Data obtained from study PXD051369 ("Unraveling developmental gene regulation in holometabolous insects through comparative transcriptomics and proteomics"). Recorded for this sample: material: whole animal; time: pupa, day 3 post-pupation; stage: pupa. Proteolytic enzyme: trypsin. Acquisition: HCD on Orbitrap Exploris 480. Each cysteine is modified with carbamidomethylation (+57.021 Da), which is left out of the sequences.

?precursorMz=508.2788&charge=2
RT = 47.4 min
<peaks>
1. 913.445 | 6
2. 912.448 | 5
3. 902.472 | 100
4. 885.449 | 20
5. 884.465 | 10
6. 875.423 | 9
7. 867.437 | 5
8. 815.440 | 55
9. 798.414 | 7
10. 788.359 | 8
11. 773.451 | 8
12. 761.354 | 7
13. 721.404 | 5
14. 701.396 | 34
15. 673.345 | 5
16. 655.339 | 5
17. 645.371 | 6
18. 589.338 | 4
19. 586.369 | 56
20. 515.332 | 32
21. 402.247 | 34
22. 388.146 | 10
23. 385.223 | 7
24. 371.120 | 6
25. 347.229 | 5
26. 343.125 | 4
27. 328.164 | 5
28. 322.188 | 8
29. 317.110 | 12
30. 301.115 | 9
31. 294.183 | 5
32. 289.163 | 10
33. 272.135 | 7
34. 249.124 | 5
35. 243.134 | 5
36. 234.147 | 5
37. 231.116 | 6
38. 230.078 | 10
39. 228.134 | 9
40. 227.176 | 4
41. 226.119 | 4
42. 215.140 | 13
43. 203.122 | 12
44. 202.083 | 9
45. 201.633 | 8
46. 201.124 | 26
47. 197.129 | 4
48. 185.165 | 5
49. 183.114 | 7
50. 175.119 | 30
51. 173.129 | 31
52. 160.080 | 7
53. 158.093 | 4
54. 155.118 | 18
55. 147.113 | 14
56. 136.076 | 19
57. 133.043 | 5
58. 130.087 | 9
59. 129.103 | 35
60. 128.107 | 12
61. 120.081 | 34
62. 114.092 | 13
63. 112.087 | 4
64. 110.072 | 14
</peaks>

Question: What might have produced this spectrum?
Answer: ISNDAILNR
Chance of being right: 99%

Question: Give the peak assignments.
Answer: 112.09 imm. R-NH3 | 158.09 y1-NH3 | 173.13 a2 | 175.12 y1 | 183.11 b2-H2O | 201.12 b2 | 202.08 internal SN | 227.18 internal IL | 228.13 internal LN | 230.08 internal ND | 272.14 y2-NH3 | 289.16 y2 | 301.12 internal NDA | 317.11 internal SND | 385.22 y3-NH3 | 388.15 internal SNDA | 402.25 y3 | 515.33 y4 | 586.37 y5 | 701.40 y6 | 798.41 y7-NH3 | 815.44 y7 | 884.47 y8-H2O | 885.45 y8-NH3 | 902.47 y8

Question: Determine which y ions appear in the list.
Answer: y1, y2, y3, y4, y5, y6, y7 and y8.

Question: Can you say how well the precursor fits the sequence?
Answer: Referenced to the computed m/z of 508.2802, the error is -2.7 ppm.